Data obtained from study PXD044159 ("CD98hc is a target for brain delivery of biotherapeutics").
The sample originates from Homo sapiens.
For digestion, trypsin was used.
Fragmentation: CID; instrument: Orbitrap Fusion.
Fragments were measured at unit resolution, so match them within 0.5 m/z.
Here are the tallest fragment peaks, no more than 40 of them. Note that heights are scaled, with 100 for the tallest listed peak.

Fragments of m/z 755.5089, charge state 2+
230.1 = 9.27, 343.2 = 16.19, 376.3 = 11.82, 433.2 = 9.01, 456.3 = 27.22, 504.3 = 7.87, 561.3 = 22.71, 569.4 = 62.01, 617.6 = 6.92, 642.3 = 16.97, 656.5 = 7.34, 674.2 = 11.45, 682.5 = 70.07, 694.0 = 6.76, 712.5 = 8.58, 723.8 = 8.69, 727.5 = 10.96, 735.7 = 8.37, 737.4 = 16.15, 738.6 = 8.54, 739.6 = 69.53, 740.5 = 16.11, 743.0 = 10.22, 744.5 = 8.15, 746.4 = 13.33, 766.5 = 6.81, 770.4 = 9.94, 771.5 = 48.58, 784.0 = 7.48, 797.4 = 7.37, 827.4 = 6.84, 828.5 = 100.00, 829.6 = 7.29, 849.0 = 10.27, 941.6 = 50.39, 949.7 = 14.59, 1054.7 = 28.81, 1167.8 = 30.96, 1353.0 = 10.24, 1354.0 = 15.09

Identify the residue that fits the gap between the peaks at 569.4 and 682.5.
The spacing comes out at 113.1. That corresponds to leucine or isoleucine (L/I), residue mass 113.1.

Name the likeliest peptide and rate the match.
[+229.1629]-ILLLGPIGAGK[+229.1629], probability 99%

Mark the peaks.
376.3 [y1] | 433.2 [y2] | 504.3 [y3] | 561.3 [y4] | 771.5 [y6] | 828.5 [y7] | 941.6 [y8] | 1054.7 [y9] | 1167.8 [y10] | 343.2 [b1] | 456.3 [b2] | 569.4 [b3] | 682.5 [b4] | 739.6 [b5] | 949.7 [b7] | 656.5 [y5-H2O] | 746.4 [prec-H2O 2+] | 740.5 [b5 isotope] | 829.6 [y7 isotope]